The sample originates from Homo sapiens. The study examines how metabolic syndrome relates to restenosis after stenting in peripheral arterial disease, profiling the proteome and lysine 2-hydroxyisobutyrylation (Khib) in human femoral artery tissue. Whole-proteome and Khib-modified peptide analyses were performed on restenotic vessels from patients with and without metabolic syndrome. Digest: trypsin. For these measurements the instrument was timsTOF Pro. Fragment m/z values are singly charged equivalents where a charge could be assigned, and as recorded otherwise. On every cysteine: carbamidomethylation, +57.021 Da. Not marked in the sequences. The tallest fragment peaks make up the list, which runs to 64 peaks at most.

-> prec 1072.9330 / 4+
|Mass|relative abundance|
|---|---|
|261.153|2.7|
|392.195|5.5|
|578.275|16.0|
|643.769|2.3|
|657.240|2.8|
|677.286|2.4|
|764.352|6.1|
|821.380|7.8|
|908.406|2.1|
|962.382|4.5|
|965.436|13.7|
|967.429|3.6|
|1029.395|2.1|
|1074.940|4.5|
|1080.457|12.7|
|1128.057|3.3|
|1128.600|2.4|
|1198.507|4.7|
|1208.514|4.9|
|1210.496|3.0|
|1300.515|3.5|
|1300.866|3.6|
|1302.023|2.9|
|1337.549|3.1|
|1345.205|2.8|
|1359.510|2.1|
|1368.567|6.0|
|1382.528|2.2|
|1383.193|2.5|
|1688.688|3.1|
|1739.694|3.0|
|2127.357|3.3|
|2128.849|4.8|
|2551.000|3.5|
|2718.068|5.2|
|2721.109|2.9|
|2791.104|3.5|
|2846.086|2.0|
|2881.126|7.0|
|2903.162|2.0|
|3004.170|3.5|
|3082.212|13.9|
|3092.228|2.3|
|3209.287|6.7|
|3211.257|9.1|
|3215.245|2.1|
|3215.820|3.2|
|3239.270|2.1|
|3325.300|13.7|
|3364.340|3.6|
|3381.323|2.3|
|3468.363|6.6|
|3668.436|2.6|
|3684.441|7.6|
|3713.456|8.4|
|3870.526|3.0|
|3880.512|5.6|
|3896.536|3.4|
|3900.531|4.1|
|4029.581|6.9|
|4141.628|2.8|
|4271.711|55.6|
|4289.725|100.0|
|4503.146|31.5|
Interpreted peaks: 261.153 [y2], 392.195 [y3], 578.275 [y4], 764.352 [y5], 821.380 [y6], 908.406 [y7], 965.436 [y8], 1080.457 [y9], 1208.514 [y10], 1337.549 [y11], 1739.694 [y15], 2903.162 [y24], 3004.170 [y25], 4141.628 [y35], 1198.507 [b10], 2721.109 [b23], 2881.126 [b24], 3209.287 [b27], 3381.323 [b29], 3468.363 [b30], 1368.567 [b12-H2O], 3364.340 [b29-NH3], 3880.512 [b33-NH3]
Assignment: FFTSHN[+0.9840]GMQFSTWDNDNDKFEGNCAEQDGSGWWMNK (prob. 60%) / FFTSHNGMQFSTWDN[+0.9840]DNDKFEGNCAEQDGSGWWMNK (prob. 10%) / FFTSHNGMQFSTWDNDN[+0.9840]DKFEGNCAEQDGSGWWMNK (prob. 10%) / anything else (prob. 20%)
Localization is not certain.
Precursor neutral mass: 4287.703 Da